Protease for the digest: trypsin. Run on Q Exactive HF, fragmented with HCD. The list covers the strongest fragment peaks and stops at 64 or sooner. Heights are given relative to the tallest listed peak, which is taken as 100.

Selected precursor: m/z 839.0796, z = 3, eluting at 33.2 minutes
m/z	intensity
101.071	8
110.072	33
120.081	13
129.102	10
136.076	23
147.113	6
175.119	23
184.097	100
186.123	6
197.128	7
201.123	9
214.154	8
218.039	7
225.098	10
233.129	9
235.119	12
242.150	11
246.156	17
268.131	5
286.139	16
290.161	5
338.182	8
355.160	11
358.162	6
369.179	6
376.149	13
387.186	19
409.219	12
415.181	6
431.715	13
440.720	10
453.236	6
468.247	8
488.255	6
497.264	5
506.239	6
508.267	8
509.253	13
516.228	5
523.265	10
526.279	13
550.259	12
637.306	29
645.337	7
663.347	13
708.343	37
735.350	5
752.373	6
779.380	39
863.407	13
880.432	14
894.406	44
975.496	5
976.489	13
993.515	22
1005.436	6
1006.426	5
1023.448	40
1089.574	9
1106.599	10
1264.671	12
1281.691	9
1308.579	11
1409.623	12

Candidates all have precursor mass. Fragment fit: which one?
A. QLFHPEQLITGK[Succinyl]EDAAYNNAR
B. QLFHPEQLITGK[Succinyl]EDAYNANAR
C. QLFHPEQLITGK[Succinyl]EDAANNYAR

The answer is QLFHPEQLITGK[Succinyl]EDAANNYAR, option C.

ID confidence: confident
Fragment matches: 175.119: y1 +R, 246.156: y2 +A, 409.219: y3 +Y, 523.265: y4 +N, 637.306: y5 +N, 708.343: y6 +A, 779.380: y7 +A, 894.406: y8 +D, 1023.448: y9 +E, 1308.579: y11 +GK[Succinyl], 1409.623: y12 +T, 242.150: b2 +QL, 526.279: b4 +FH, 752.373: b6 +PE, 880.432: b7 +Q, 440.720: b7++, 993.515: b8 +L, 497.264: b8++, 1106.599: b9 +I, 1264.671: b11 +TG, 506.239: y4-NH3, 1005.436: y9-H2O, 1006.426: y9-NH3, 508.267: b4-H2O, 509.253: b4-NH3, 735.350: b6-NH3, 863.407: b7-NH3, 431.715: b7-H2O++, 975.496: b8-H2O, 976.489: b8-NH3, 488.255: b8-H2O++, 1089.574: b9-NH3, 101.071: a1, 214.154: a2, 235.119: HP internal, 286.139: GK[Succinyl] internal, 355.160: PEQ internal, 358.162: K[Succinyl]E internal, 369.179: TGK[Succinyl]-H2O internal, 387.186: TGK[Succinyl] internal, 415.181: GK[Succinyl]E internal, 468.247: PEQL internal, 516.228: TGK[Succinyl]E internal, 110.072: immonium H, 120.081: immonium F, 136.076: immonium Y